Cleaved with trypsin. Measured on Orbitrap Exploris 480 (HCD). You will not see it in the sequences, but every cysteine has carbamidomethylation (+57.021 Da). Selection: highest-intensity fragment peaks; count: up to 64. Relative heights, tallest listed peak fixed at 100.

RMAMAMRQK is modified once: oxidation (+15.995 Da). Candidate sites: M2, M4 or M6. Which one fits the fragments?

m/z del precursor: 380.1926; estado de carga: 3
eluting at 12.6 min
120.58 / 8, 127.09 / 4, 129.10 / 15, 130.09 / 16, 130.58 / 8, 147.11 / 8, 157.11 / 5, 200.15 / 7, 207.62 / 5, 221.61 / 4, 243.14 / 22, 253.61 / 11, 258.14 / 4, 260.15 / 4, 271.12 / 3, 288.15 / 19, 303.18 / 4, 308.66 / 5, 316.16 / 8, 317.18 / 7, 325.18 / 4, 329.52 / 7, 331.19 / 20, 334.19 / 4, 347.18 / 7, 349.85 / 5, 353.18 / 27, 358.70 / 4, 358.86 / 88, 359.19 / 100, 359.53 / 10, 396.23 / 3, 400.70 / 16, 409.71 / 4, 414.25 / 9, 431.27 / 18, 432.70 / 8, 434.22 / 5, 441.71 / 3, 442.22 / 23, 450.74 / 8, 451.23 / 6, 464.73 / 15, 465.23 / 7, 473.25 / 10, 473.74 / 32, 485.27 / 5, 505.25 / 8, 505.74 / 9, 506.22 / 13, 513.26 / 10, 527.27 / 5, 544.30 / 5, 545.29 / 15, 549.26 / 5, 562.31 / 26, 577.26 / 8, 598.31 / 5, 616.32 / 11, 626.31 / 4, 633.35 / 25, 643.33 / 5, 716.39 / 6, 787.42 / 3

The modification resides on M4; written in full, RMAM[Oxidation]AMRQK. On the basis of b(2) at 288.15 and b(3) at 359.19, the site that fits is M4, not M2. ion(s): b(4) at 506.22, y(4) at 562.31 and y(5) at 633.35 | fits: M4 | does not fit: M6.

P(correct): 99%
Assigned peaks: y(1) +K = 147.11, y(3) +RQ = 431.27, y(4) +M = 562.31, y(5) +A = 633.35, y(5)++ = 317.18, b(2) +RM = 288.15, b(3) +A = 359.19, b(4) +M[Oxidation] = 506.22, b(4)++ = 253.61, b(5) +A = 577.26, b(7)++ +MR = 432.70, y(1)-H2O = 129.10, y(1)-NH3 = 130.09, y(2)-NH3 = 258.14, y(4)-H2O = 544.30, y(4)-NH3 = 545.29, y(5)-NH3 = 616.32, y(6)-CH4SO = 716.39, y(7)-CH4SO = 787.42, b(2)-NH3 = 271.12, b(4)-CH4SO = 442.22, b(5)-CH4SO = 513.26, a(2) = 260.15, a(3) = 331.19, a(5) = 549.26, parent-CH4SO+++ = 358.86